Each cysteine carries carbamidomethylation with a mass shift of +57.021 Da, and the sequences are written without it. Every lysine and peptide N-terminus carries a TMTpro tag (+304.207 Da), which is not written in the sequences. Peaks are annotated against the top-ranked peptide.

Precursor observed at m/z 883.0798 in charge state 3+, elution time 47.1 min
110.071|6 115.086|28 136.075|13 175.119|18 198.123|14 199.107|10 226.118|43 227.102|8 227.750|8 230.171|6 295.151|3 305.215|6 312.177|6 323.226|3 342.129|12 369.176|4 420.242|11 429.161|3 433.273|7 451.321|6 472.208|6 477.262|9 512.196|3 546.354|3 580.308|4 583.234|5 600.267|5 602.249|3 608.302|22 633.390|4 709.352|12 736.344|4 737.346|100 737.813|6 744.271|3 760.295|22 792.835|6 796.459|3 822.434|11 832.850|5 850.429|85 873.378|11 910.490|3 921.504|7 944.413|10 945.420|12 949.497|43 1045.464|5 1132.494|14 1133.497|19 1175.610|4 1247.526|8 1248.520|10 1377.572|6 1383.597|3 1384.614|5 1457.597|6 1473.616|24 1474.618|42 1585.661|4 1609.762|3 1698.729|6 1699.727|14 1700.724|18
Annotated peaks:
175.119 → y1 +R
312.177 → y2 +H
472.208 → y3 +C
600.267 → y4 +Q
760.295 → y5 +C
873.378 → y6 +I
944.413 → y7 +A
1045.464 → y8 +T
1132.494 → y9 +S
1247.526 → y10 +D
1473.616 → y12 +PE
1698.729 → y14 +PQ
420.242 → b1 +D
477.262 → b2 +G
608.302 → b3 +M
737.346 → b4 +E
850.429 → b5 +L
949.497 → b6 +V
295.151 → y2-NH3
583.234 → y4-NH3
792.835 → y13-NH3^2+
580.308 → a3
709.352 → a4
822.434 → a5
921.504 → a6
198.123 → internal PQ-CO
199.107 → internal PE-CO
226.118 → internal PQ
227.102 → internal PE
342.129 → internal PED
429.161 → internal PEDS
110.071 → Imm-H
305.215 → intact tag
945.420 → y7 13C
1133.497 → y9 13C
1248.520 → y10 13C
1474.618 → y12 13C
Plausible peptides: {"DGMELVPQPEDSTAICQCHR": 0.99}
Modified residues: only the fixed ones | Calculated monoisotopic mass: 2646.2161 Da | Error: +0.6 ppm | Matched intensity: 78% | Cleavages seen: 17 of 19 | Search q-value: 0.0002 | Protein's organism: Homo sapiens | Precursor neutral mass: 2646.218 Da

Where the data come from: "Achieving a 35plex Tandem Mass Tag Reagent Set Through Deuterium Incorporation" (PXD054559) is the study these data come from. Derived from Homo sapiens. Enzyme: trypsin. Fragmentation | HCD.